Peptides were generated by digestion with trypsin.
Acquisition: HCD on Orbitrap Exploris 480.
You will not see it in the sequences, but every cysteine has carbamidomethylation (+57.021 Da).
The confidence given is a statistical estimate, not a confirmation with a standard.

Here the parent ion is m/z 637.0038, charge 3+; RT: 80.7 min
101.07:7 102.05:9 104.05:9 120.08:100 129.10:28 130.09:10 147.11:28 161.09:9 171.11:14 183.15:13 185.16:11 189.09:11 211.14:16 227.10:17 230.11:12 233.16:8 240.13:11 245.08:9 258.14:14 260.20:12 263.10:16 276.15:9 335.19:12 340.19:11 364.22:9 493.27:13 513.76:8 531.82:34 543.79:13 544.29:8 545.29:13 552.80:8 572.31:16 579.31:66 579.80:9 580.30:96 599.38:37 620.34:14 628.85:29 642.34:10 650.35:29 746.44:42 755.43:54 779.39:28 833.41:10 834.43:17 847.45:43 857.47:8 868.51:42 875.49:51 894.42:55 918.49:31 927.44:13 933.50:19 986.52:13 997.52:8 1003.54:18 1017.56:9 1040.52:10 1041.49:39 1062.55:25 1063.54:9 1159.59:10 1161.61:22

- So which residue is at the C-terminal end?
  The residue is lysine (K).

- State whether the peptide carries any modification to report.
  No, nothing to report.

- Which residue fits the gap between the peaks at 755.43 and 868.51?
  The peaks are 113.08 apart, matching leucine or isoleucine (L/I) with residue mass 113.08.

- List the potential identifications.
  TSVKEPLLFDEAPFTSK
Match confidence: confident
Other contenders: none in contention

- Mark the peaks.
  120.08 = immonium F | 579.31 = y(5) | 894.42 = y(8) | 755.43 = b(7) | 868.51 = b(8) | 1041.49 = y(9) | 650.35 = y(6) | 147.11 = y(1) | 779.39 = y(7) | 129.10 = y(1)-H2O | 545.29 = b(5) | 335.19 = y(3) | 189.09 = b(2) | 340.19 = int(EPL) | 642.34 = b(6) | 130.09 = y(1)-NH3 | 102.05 = immonium E | 161.09 = a(2)
Probable second peptide in the scan: LGTQEFPEILK, 2+, precursor 637.85. Ions: 171.11 = b(2) | 260.20 = y(2) | 599.38 = y(5) | 746.44 = y(6) | 875.49 = y(7) | 1003.54 = y(8) | 1161.61 = y(10)